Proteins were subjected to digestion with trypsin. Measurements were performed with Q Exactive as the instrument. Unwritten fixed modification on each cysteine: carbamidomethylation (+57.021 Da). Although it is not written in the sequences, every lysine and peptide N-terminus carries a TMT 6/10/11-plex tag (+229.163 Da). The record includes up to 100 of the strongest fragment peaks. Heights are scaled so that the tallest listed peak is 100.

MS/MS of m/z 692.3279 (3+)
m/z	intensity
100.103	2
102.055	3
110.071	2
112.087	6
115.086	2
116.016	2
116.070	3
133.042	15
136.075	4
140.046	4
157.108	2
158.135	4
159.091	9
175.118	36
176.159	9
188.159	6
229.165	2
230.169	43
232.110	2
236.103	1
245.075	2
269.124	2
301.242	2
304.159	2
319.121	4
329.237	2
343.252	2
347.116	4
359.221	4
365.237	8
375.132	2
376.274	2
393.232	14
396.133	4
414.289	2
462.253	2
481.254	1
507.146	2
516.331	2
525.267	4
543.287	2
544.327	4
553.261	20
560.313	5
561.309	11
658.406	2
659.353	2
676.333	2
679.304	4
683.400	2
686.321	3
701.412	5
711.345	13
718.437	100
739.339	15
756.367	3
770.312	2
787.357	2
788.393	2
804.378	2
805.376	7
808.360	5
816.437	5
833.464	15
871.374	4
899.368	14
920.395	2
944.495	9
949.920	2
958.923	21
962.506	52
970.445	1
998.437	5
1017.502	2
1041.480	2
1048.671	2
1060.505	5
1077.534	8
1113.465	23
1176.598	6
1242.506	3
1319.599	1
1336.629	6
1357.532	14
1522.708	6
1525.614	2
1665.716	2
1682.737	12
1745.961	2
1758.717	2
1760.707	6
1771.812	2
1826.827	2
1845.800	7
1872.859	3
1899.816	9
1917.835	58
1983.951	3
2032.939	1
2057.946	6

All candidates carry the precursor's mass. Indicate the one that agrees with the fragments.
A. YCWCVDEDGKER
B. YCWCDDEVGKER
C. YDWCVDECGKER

Choice A, YCWCVDEDGKER. Matching the b and y ions to the spectrum gives 19 for A, 13 for B and 7 for C.

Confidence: 99%
Matched peaks:
y1 +R 175.118
y2 +E 304.159
y4 +GK 718.437
y5 +D 833.464
y6 +E 962.506
y7 +D 1077.534
y8 +V 1176.598
y9 +C 1336.629
y10 +W 1522.708
y11 +C 1682.737
b1 +Y 393.232
b2 +C 553.261
b3 +W 739.339
b4 +C 899.368
b5 +V 998.437
b6 +D 1113.465
b7 +E 1242.506
b8 +D 1357.532
b10 +GK 1771.812
y1-H2O 157.108
y4-NH3 701.412
y5-NH3 816.437
y6-H2O 944.495
y7-NH3 1060.505
y9-NH3 1319.599
y11-NH3 1665.716
a1 365.237
a2 525.267
a3 711.345
a4 871.374
a5 970.445
precursor-H2O(3+) 686.321
internal-DE 245.075
internal-CW-CO 319.121
internal-CW 347.116
internal-CVD 375.132
internal-CWC 507.146
internal-GKE 544.327
internal-EDGK 659.353
immonium E 102.055
immonium R-NH3 112.087
immonium C(cam) 133.042
immonium Y 136.075
immonium W 159.091
intact tag 230.169